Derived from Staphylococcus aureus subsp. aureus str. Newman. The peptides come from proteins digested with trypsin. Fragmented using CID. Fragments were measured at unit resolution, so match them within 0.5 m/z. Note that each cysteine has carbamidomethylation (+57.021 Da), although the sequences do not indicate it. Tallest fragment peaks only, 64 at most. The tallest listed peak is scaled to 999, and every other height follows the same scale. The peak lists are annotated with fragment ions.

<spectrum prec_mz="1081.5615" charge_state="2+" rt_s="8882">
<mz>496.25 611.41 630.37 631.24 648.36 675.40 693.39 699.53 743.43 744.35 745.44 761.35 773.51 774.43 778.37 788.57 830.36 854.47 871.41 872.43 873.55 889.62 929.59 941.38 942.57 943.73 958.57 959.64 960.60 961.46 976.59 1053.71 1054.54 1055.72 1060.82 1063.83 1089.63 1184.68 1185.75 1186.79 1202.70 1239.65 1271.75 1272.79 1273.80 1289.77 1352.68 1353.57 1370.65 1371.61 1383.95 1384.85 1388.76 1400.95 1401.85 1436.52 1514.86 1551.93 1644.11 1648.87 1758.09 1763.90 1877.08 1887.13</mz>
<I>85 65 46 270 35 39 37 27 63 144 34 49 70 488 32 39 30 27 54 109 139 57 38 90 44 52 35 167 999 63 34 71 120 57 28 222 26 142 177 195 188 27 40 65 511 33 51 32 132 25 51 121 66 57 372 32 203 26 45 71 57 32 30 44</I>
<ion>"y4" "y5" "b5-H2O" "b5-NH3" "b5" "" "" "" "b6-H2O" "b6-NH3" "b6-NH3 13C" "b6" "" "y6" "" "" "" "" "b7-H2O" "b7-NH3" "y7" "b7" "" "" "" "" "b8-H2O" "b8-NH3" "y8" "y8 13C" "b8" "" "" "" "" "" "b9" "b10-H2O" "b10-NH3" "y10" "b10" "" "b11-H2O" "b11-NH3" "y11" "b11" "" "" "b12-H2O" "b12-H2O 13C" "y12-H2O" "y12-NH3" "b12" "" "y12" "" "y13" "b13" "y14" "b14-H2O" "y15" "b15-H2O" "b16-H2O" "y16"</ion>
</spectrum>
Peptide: QFENEIQSLISVYDDILK(+8.01), 99%
Formula: C91[13C]6H152N20[15N]2O33 | Calculated mass: 2161.1034 Da | Mass error: +2.3 ppm | Intensity explained: 82% | Bond coverage: 13 of 17 | Protein: Septation ring formation regulator EzrA (ezrA, A6QHQ1) | Location: 352-369 | Observed mass: 2161.108 Da